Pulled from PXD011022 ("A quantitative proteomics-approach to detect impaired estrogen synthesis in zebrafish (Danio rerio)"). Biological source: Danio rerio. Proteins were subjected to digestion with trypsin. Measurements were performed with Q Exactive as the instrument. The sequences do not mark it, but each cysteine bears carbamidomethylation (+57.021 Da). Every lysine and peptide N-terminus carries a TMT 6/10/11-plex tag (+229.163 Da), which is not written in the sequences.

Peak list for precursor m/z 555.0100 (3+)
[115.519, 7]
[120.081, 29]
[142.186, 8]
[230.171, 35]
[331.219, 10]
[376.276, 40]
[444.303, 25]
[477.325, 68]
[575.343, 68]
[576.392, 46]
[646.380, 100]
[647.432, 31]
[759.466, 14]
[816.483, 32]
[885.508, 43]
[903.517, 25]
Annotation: 376.276 -> y1 +K, 477.325 -> y2 +T, 576.392 -> y3 +V, 647.432 -> y4 +A, 331.219 -> b1 +T, 444.303 -> b2 +L, 575.343 -> b3 +M, 646.380 -> b4 +A, 759.466 -> b5 +L, 816.483 -> b6 +G, 903.517 -> b7 +S, 885.508 -> b7-H2O, 230.171 -> whole tag
ID: TLMALGSIAVTK
Estimated confidence: 0.99
Modified residues: only the fixed ones | Monoisotopic mass: 1662.0156 Da | Mass error: -4.4 ppm | Bonds covered: 11 of 11 | Organism: Danio rerio | Residues whose order the peaks leave open: none